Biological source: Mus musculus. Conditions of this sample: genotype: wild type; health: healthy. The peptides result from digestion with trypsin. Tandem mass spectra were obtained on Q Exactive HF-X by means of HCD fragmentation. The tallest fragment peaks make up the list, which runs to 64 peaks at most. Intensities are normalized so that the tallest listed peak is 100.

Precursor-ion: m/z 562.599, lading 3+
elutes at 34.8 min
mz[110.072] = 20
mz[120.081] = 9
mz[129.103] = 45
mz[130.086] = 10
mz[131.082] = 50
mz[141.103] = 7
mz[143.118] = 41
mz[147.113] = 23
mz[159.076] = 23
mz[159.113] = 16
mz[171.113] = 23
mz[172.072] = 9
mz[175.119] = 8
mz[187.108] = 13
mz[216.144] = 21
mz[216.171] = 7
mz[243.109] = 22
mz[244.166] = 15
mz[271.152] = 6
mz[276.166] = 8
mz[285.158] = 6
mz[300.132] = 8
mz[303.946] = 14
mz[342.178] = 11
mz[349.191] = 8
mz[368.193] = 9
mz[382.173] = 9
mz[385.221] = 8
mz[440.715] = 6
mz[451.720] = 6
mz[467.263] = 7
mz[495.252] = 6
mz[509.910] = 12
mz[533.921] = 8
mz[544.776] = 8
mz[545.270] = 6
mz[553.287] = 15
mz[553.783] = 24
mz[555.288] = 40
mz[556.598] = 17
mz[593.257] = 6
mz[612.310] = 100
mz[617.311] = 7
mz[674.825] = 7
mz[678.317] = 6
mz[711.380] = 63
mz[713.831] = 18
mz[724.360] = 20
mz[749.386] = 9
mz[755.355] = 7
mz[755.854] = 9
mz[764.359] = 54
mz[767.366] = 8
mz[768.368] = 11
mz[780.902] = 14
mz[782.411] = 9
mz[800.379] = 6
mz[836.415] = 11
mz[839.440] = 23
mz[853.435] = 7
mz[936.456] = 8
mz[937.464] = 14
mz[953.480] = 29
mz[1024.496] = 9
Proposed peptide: SATADREFSKEDMAK
How sure: highly likely, 90%
Mods: none
Molecular formula: C69H112N20O27S
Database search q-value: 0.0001
Protein: 4'-phosphopantetheine phosphatase (Pank4, Q80YV4)
Species: Mus musculus
Precursor neutral mass: 1684.775 Da
Order not fixed by the main ion series: S1-A2, D5-K10, E11-D12, M13-A14
Peak assignments: 120.081 imm F | 129.103 y1-18 | 130.086 y1-17 | 131.082 a2 | 147.113 y1 | 159.076 b2 | 349.191 y3 | 509.910 y13(3+) | 556.598 p-18(3+) | 593.257 y5 | 678.317 y11(2+) | 713.831 y12(2+) | 755.355 y13-18(2+) | 755.854 y13-18(2+) iso1 | 764.359 y13(2+)